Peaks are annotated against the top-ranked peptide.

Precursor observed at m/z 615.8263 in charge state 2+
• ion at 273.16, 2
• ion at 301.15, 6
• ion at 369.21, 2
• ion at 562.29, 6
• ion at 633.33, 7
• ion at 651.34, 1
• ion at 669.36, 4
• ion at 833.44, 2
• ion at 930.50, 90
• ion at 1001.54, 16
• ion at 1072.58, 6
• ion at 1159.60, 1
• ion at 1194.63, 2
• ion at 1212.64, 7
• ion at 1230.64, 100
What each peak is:
562.29,y6
633.33,y7 +A
833.44,y8 +K[Lactyl]
930.50,y9 +P
1001.54,y10 +A
1072.58,y11 +A
1159.60,y12 +S
301.15,b4
669.36,b7 +PK[Lactyl]A
651.34,b7-H2O
273.16,a4
1230.64,precursor
369.21,int APK[Lactyl]
Candidates:
- ASAAPK[Lactyl]AGTATGR | 0.90
Formula: C50H87N17O19; Monoisotopic mass: 1229.6364 Da; Mass error: +1.3 ppm; Intensity explained: 96%; Bond coverage: 7 of 12; Protein match: ATP synthase F(1) complex catalytic subunit beta, mitochondrial (Atp5f1b, P56480); Residues: 50-62; Measured neutral mass: 1229.638 Da; Order not shown by the fragments: G8-R13

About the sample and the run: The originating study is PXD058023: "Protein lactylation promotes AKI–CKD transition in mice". The biological material was derived from Mus musculus. Experimental condition: material: kidney. Proteins were subjected to digestion with trypsin. Instrument used: timsTOF Pro. Peaks come from MaxQuant's processed lists, in which most multiply charged fragments are given as 1+.